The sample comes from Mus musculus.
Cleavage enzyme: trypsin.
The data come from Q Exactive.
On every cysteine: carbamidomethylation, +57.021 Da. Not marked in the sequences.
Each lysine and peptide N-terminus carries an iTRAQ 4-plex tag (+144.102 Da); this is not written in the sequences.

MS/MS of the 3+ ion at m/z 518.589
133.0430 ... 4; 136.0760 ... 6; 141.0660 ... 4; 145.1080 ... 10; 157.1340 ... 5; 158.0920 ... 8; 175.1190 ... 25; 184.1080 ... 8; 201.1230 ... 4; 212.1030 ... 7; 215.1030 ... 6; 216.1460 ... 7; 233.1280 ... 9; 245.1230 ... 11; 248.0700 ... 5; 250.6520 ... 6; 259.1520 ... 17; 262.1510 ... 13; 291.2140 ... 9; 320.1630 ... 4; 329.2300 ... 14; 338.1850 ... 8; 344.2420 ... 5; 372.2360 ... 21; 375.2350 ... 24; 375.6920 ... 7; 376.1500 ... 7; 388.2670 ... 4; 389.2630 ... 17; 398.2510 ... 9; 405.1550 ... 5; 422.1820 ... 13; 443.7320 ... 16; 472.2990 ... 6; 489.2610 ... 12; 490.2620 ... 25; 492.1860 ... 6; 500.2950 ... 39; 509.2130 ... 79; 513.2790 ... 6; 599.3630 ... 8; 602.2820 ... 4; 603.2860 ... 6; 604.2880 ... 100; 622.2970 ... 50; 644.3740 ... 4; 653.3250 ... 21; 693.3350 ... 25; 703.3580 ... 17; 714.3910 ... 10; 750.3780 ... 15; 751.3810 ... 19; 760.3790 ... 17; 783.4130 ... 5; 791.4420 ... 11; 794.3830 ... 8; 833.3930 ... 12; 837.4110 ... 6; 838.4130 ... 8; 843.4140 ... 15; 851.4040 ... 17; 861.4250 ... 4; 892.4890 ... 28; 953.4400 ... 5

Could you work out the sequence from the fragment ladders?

Precursor at m/z 518.589 and 3+, hence neutral mass 1552.745 Da.

y-ion series, C-terminus onward, starting at 19.018 (water plus a proton):
y1 175.1190: +156.1012 = R
y2 262.1510: +87.0320 = S
y3 422.1820: +160.0310 = C(+57.02)
y4 509.2130: +87.0310 = S
y5 622.2970: +113.0840 = L/I
y6 693.3350: +71.0380 = A
y7 794.3830: +101.0480 = T
y8 851.4040: +57.0210 = G
MH+ minus the last y ion: 702.35 = a stretch that the mass alone does not identify

b series | from N-terminus | start H+ (1.007):
b1 216.1460: +215.1387 = A with the terminal +144.10
b2 329.2300: +113.0840 = L/I
b3 489.2610: +160.0310 = C(+57.02)
b4 604.2880: +115.0270 = D
b5 703.3580: +99.0700 = V
b6 760.3790: +57.0210 = G
b7 861.4250: +101.0460 = T

So the match is ALCDVGTAISCSR, and its mass works out to 1552.746 Da. The masses do not tell L from I, so that choice is not read from the ladders.

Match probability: 99%
What each peak is: {"133.0430": "immonium C(cam)", "145.1080": "intact tag", "158.0920": "y(1)-NH3", "175.1190": "y(1)", "201.1230": "int(IS)", "215.1030": "int(DV)", "216.1460": "b(1)", "245.1230": "y(2)-NH3", "248.0700": "int(SC)", "262.1510": "y(2)", "329.2300": "b(2)", "405.1550": "y(3)-NH3", "422.1820": "y(3)", "489.2610": "b(3)", "492.1860": "y(4)-NH3", "509.2130": "y(4)", "604.2880": "b(4)", "622.2970": "y(5)", "693.3350": "y(6)", "703.3580": "b(5)", "760.3790": "b(6)", "794.3830": "y(7)", "833.3930": "y(8)-H2O", "843.4140": "b(7)-H2O", "851.4040": "y(8)", "861.4250": "b(7)"}